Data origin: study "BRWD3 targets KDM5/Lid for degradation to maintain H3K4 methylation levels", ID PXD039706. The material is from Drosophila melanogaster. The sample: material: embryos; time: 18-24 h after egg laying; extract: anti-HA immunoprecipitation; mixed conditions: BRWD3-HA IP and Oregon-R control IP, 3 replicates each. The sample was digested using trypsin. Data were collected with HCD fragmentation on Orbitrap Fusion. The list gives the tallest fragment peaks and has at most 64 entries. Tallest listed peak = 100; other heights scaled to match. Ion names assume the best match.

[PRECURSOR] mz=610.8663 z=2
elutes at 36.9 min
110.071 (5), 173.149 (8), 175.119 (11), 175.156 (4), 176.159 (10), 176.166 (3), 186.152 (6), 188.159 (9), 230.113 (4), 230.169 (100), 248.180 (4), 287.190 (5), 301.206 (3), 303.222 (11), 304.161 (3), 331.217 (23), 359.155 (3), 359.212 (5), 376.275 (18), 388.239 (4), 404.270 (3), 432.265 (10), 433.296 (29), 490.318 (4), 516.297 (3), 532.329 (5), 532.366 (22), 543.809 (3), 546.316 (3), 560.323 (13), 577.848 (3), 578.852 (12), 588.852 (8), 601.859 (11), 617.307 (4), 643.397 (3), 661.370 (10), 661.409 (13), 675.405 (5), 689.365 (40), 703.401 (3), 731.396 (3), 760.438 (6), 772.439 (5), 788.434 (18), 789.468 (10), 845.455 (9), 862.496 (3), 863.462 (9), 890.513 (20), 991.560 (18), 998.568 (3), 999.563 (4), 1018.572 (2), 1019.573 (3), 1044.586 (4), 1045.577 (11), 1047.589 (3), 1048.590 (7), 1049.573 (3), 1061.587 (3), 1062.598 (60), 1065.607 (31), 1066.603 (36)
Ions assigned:
376.275 y1 +K(tmt)
433.296 y2 +G
532.366 y3 +V
661.409 y4 +E
789.468 y5 +Q
890.513 y6 +T
331.217 b1 +(tmt)-T
432.265 b2 +T
560.323 b3 +Q
689.365 b4 +E
788.434 b5 +V
845.455 b6 +G
643.397 y4-H2O
772.439 y5-NH3
303.222 a1
404.270 a2
532.329 a3
661.370 a4
760.438 a5
601.859 prec-H2O(2+)
359.155 internal TQE
230.169 tag ion
Proposed sequence: (tmt)-TTQEVGK(tmt), high
Chemical formula: C47[13C]8H95N11[15N]2O17
Theoretical neutral mass: 1219.7178 Da
Backbone bonds with an ion: 6 of 6
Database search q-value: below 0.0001
Protein: non-specific serine/threonine protein kinase (Pak3, A0A0B4KGS4)